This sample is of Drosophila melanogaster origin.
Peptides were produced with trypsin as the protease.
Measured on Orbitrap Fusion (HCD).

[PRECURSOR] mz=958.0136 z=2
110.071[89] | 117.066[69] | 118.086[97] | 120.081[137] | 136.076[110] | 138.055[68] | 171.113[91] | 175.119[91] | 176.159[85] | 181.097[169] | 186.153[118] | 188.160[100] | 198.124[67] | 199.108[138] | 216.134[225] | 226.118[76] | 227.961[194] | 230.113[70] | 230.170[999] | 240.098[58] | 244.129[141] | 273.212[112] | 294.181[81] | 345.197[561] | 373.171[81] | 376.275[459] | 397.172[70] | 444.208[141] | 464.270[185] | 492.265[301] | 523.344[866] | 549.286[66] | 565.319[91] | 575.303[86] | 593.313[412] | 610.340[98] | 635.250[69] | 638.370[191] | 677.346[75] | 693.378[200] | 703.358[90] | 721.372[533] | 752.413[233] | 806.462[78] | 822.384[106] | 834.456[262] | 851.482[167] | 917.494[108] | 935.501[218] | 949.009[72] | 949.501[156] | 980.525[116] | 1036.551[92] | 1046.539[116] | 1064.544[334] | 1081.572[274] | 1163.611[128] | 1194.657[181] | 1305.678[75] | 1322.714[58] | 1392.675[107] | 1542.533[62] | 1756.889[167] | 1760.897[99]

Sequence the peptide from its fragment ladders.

A neutral mass of 1914.013 Da follows from the precursor at m/z 958.0136 with charge 2+.

The y ions, taken from the C-terminus, build up from water plus a proton (19.018):
y1 376.275: +357.257 = K(+229.16)
y2 523.344: +147.069 = F
y3 638.370: +115.026 = D
y4 752.413: +114.043 = N
y5 851.482: +99.069 = V
y6 980.525: +129.043 = E
y7 1081.572: +101.047 = T
y8 1194.657: +113.085 = L/I
y9 1322.714: +128.057 = Q
Last y ion to MH+: 592.31 = an open gap

b series, N-terminal residue first, counted from a proton (1.007):
b1 345.197: +344.190 = D with the terminal +229.16
b2 492.265: +147.068 = F
b3 593.313: +101.048 = T
b4 721.372: +128.059 = Q
b5 834.456: +113.084 = L/I
b6 935.501: +101.045 = T
b7 1064.544: +129.043 = E
b8 1163.611: +99.067 = V
b10 1392.675: +229.064 = tentatively D + N, order unknown
MH+ less water exceeds the last b ion by 504.33, corresponding to tentatively F + K(+229.16), order unknown

Spectrum assigned to (+229.16)-DFTQLTEVNDFK(+229.16) (calc. 1914.014 Da). The masses do not tell L from I, so that choice is not read from the ladders.

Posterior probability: 0.99
Labelled peaks: 120.08 [imm F] | 230.11 [internal TQ] | 230.17 [whole tag] | 345.20 [b1] | 376.28 [y1] | 444.21 [internal TEVN] | 464.27 [a2] | 492.27 [b2] | 523.34 [y2] | 565.32 [a3] | 575.30 [b3-H2O] | 593.31 [b3] | 638.37 [y3] | 693.38 [a4] | 703.36 [b4-H2O] | 721.37 [b4] | 752.41 [y4] | 806.46 [a5] | 834.46 [b5] | 851.48 [y5] | 917.49 [b6-H2O] | 935.50 [b6] | 949.01 [prec-H2O++] | 949.50 [prec-NH3++] | 980.53 [y6] | 1036.55 [a7] | 1046.54 [b7-H2O] | 1064.54 [b7] | 1081.57 [y7] | 1163.61 [b8] | 1194.66 [y8] | 1305.68 [y9-NH3] | 1322.71 [y9] | 1392.68 [b10]